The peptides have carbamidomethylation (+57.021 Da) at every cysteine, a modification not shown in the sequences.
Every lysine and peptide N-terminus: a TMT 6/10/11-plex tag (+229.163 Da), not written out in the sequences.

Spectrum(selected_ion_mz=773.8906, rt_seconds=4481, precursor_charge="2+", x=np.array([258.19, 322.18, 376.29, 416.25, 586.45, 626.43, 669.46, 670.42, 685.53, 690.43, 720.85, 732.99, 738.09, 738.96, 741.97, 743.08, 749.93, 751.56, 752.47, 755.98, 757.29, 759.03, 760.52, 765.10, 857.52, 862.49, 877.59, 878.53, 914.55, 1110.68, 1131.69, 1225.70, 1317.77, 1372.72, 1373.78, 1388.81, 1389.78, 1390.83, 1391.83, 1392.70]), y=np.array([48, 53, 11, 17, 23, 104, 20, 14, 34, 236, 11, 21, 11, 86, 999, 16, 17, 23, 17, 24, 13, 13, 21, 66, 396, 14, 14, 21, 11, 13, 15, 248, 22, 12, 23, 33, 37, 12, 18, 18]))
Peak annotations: 322.18 (y2 +M(+15.99)R); 690.43 (y6); 416.25 (b2 +GE); 586.45 (b4 +GL); 685.53 (b5 +V); 857.52 (b7 +GD); 914.55 (b8 +G); 1110.68 (b10 +PV); 1225.70 (b11 +D); 1372.72 (b12 +M(+15.99)); 765.10 (parent-H2O(2+))
Leading candidate: GEGLVGDGPVDM(+15.99)R
Confidence in the match: 99%
Modifications: oxidation on M12 | Molecular formula: C61[13C]4H108N17[15N]O23S | Precursor error: +0.4 ppm | Matched intensity: 40% | Cleavages seen: 8 of 12 | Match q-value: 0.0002 | Source protein: Transcriptional repressor p66-alpha (GATAD2A, Q86YP4) | Location: 74-86 | Species: Homo sapiens | Order not fixed by the main ion series: G1-E2, G3-L4, G6-D7, P9-V10

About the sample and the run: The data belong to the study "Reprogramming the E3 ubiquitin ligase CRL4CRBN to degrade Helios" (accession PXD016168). The sample material stems from Homo sapiens. The digest was prepared with trypsin. Precursors were fragmented using CID; instrument: Orbitrap Fusion Lumos. Expect fragment mass errors of up to 0.5 m/z.